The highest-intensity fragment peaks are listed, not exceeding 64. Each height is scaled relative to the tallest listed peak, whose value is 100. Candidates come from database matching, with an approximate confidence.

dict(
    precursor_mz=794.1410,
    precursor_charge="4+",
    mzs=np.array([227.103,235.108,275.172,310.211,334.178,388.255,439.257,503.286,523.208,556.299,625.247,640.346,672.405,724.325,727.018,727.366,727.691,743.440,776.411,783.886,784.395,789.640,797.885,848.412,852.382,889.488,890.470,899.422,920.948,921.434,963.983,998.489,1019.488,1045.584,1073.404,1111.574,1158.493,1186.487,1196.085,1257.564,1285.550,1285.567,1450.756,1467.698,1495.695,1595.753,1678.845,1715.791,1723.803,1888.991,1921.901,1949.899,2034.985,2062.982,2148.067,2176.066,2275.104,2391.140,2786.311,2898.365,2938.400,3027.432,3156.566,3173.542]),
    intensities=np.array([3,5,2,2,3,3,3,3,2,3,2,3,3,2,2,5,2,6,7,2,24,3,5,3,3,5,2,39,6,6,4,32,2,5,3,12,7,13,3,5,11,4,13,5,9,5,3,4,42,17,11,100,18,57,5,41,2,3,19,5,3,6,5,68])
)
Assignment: YAVIC(cam)QENGLVPIVEPEILVDGSHDIQK, carrying a calcium ion in place of two protons (+37.947 Da) at an undetermined site, probability 90%
Ion assignments:
y2: 275.172
y3: 388.255
y4: 503.286
y5: 640.346
y6: 727.366
y7: 784.395
y8: 899.422
y9: 998.489
y10: 1111.574
y13: 1450.756
y15: 1678.845
y17: 1888.991
b2: 235.108
b3: 334.178
b9: 1073.404
b10: 1186.487
b11: 1285.550
b13: 1495.695
b15: 1723.803
b17: 1949.899
b18: 2062.982
b19: 2176.066
b25: 2786.311
b27: 3027.432
a10: 1158.493
a11: 1257.564
a13: 1467.698
a17: 1921.901
a18: 2034.985
a19: 2148.067
prec-H2O++++: 789.640
prec: 3173.542
int(EP): 227.103
int(LVP): 310.211
int(PIVE): 439.257

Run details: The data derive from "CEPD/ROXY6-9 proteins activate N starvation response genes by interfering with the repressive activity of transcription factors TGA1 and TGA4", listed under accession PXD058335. Sample source (organism): Arabidopsis thaliana. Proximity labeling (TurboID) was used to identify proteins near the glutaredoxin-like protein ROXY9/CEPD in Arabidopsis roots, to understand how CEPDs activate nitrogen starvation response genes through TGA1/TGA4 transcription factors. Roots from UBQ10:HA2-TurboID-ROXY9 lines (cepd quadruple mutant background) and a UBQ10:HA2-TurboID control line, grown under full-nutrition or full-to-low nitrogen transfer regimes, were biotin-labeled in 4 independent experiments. Experimental condition: strain: Col-0; material: root; treatment: biotin 150 µM, 1 h; extract: streptavidin pull-down of biotinylated proteins. Proteolytic enzyme: trypsin. Source instrument: Q Exactive HF. Peaks come from MaxQuant's processed lists, in which most multiply charged fragments are given as 1+.